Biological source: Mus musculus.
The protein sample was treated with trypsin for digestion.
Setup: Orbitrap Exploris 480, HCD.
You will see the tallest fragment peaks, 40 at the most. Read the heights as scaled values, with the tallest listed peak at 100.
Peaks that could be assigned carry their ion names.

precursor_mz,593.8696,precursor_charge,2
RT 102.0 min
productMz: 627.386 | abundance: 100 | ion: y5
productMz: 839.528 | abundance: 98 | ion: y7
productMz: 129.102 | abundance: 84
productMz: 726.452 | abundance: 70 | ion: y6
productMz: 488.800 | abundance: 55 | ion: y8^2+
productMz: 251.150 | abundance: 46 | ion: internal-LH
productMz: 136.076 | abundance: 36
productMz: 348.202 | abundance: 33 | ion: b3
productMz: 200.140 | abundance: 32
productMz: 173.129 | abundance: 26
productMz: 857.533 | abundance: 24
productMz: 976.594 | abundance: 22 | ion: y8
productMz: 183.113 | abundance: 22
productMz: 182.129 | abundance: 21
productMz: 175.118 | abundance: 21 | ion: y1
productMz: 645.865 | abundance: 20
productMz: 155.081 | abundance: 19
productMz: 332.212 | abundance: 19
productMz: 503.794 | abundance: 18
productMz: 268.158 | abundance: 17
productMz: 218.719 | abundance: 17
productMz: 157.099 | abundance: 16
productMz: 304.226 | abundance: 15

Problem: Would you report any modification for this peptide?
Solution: No, none to report.

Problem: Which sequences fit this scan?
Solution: PLHLVPLIER, near certain, 99%

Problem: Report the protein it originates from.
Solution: Cytoplasmic FMR1-interacting protein 1 (Cyfip1, Q7TMB8), residues 1056 to 1065 (shared; other genes: 1).

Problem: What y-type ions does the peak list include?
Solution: y1, y5, y6, y7 and y8.

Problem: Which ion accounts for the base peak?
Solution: At m/z 627.386: y5, corresponding to the last 5 residues (PLIER), charge 1+.